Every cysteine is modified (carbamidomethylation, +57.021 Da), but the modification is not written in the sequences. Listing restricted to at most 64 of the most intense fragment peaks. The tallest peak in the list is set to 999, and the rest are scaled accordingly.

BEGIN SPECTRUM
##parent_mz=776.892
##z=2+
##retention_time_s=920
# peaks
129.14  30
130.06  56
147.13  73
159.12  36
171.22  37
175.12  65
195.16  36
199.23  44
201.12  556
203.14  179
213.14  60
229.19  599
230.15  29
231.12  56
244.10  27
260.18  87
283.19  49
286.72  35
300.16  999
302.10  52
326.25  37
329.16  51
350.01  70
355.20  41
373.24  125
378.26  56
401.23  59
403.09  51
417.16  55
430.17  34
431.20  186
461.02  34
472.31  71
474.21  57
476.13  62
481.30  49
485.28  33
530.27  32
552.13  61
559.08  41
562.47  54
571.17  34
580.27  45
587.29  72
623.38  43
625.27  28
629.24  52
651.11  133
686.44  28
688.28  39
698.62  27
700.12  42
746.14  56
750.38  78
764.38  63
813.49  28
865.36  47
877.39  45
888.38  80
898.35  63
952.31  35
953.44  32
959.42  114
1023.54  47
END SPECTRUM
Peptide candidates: {"DLAMVASDM(+15.99)MVLLK": 0.60, "DLAMVASDMM(+15.99)VLLK": 0.35}
The doubt is over which residue is modified.
Annotation (best match):
300.16  b3
229.19  b2
201.12  a2
431.20  b4
373.24  y3
260.18  y2
750.38  y6
147.13  y1
472.31  y4
130.06  y1-17
865.36  y7
1023.54  y9
688.28  b7
530.27  b5
129.14  y1-18

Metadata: Enzyme: trypsin. MS used: Orbitrap Fusion Lumos. Low-resolution MS/MS; allow 0.5 m/z on fragment masses.